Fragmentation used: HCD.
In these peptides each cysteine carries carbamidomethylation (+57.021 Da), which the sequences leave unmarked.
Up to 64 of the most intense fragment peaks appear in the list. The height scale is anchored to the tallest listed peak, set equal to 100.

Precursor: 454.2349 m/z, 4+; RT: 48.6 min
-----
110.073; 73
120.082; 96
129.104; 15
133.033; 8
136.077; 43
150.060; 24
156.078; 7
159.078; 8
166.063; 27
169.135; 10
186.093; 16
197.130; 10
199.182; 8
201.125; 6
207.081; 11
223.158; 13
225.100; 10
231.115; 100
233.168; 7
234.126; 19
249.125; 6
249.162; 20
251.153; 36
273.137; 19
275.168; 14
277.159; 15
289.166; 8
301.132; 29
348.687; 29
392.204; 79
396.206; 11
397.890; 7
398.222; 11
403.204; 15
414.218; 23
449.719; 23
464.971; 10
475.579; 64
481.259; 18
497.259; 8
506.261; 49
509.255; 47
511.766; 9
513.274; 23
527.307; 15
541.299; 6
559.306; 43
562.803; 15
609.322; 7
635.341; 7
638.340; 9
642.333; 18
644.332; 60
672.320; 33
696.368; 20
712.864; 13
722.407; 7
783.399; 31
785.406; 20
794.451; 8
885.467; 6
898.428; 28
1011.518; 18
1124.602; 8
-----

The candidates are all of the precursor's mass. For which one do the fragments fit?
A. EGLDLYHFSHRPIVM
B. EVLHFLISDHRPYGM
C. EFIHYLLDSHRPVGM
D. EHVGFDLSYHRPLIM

EFIHYLLDSHRPVGM, choice C. The b and y ions that match come to 3 for A, 2 for B, 18 for C and 2 for D.

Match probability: 0.99
Annotated peaks: Imm-F (120.08), y7++ (392.20), Imm-H (110.07), y12+++ (475.58), y11++ (644.33), y9++ (506.26), b4-H2O (509.26), Imm-Y (136.08), y5 (559.31), int IH (251.15), b5-H2O (672.32), y7 (783.40), int HY (301.13), y6++ (348.69), y8 (898.43), y1 (150.06), y13+++ (513.27), y8++ (449.72), int IHY (414.22), y6 (696.37), int YL-CO (249.16), b6-H2O (785.41), int HY-CO (273.14), y9 (1011.52), y10++ (562.80), y4 (403.20), int YL (277.16), int IH-CO (223.16), y12++ (712.86), int FIH (398.22), y2 (207.08), int PV-CO (169.14), int PV (197.13), int SH (225.10), y10 (1124.60), y9-H2O++ (497.26), a2 (249.13)